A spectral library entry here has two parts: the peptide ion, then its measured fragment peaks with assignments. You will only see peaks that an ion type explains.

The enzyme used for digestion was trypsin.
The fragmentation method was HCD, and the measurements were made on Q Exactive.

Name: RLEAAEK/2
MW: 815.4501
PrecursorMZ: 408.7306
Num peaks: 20
84.0450 53 imm E-H2O
84.0815 451 imm K-NH3
86.0972 149 imm L/I
101.1077 66 imm K
102.0555 284 imm E
129.1025 999 y1-H2O
130.0864 387 y1-NH3
147.1129 670 y1
258.1448 132 y2-H2O
276.1556 70 y2
399.2349 83 b3
399.7265 100 precursor-H2O++
400.2209 98 precursor-NH3++
418.2307 39 y4
470.2718 153 b4
513.3130 104 a5
541.3095 418 b5
642.3577 174 a6
653.3262 27 b6-NH3
670.3519 390 b6
Chance of being right: 95%

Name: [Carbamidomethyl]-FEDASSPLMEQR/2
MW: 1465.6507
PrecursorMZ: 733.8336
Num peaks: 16
101.0715 147 imm Q
120.0810 178 imm F
175.1192 243 y1
177.1023 999 a1
303.1776 127 y2
306.1449 555 a2
334.1396 295 b2
432.2208 75 y3
449.1664 352 b3
520.2019 135 b4
773.3967 473 y6
860.4329 272 y7
947.4617 357 y8
1018.4988 216 y9
1133.5269 572 y10
1262.5736 109 y11
Chance of being right: 85%

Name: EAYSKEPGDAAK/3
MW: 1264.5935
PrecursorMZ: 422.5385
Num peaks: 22
102.0555 191 a1
129.1024 727 y1-H2O
130.0863 121 y1-NH3
136.0758 999 imm Y
147.1127 209 y1
155.0815 315 PG internal
173.0923 143 a2
183.0766 167 b2-H2O
216.1343 180 SK internal
279.6479 217 y6++
289.1873 139 y3
345.1775 132 SKE internal
404.2123 106 y4
408.2173 107 y8++
442.7275 183 y9-H2O++
451.7328 238 y9++
461.2353 184 y5
533.2648 131 y10++
558.2883 517 y6
669.3181 124 y7-H2O
687.3331 116 y7
690.3075 125 b6-H2O
Chance of being right: 99%